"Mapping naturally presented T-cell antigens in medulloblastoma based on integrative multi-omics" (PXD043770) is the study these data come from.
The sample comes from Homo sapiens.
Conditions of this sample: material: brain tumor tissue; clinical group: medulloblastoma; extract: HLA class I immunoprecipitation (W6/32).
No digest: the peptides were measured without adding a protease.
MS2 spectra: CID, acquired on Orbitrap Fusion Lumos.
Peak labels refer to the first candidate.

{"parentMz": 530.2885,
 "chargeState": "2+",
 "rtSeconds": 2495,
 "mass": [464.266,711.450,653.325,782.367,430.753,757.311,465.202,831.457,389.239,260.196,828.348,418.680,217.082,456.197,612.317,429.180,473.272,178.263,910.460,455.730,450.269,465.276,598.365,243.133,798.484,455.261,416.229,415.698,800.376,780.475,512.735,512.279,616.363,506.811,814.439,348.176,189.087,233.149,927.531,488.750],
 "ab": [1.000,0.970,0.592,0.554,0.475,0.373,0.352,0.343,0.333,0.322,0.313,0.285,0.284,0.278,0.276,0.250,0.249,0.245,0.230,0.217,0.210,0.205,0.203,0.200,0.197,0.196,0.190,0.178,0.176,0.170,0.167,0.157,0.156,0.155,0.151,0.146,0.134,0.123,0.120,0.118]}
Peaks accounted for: y2 260.20 | y3 389.24 | y5 616.36 | y7 831.46 | y7²⁺ 416.23 | b7 800.38 | b6-H2O 653.33 | b7-H2O 782.37 | b8-H2O 910.46 | b8-H2O²⁺ 455.73
Hits: {"EVSQNIEKL": "probable"}
Molecular formula: C45H78N12O17
Monoisotopic mass: 1058.5608 Da
Error: +1.6 ppm
Bonds covered: 4 of 8
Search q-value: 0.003
Species: Homo sapiens
Residues the ladder does not order: E1-V2, S3-Q4, N5-I6, K8-L9